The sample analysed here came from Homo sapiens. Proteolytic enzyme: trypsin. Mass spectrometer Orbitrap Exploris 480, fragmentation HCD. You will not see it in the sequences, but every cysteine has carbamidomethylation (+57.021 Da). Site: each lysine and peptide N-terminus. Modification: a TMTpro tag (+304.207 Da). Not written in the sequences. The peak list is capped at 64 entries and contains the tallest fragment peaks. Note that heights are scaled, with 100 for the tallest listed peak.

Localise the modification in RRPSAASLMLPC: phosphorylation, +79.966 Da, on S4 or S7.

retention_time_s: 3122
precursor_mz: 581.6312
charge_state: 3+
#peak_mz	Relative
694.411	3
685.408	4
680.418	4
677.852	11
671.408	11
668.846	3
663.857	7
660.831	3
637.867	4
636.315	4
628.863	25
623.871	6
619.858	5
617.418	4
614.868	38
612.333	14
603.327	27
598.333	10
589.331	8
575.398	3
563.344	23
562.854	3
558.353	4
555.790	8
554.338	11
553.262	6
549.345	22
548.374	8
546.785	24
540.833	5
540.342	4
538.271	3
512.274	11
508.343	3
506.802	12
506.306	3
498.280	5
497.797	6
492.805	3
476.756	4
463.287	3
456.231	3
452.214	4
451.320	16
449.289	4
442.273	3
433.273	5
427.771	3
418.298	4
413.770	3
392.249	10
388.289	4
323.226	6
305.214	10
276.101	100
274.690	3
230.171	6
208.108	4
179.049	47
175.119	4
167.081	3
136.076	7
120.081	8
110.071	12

The modified residue is S4: RRPS[Phospho]AASLMLPC. The observation of b(5)(2+) at 476.756 and b(6)(2+) at 512.274 is consistent with S4 and inconsistent with S7.

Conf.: very strong, 99%
Peaks accounted for:
179.05,y(1)
276.10,y(2)
617.42,b(2)
476.76,b(5)(2+)
512.27,b(6)(2+)
555.79,b(7)(2+)
612.33,b(8)(2+)
677.85,b(9)(2+)
392.25,b(4)-98(2+)
427.77,b(5)-98(2+)
463.29,b(6)-98(2+)
506.80,b(7)-98(2+)
546.79,b(7)-18(2+)
563.34,b(8)-98(2+)
603.33,b(8)-18(2+)
628.86,b(9)-98(2+)
668.85,b(9)-18(2+)
685.41,b(10)-98(2+)
305.21,tag ion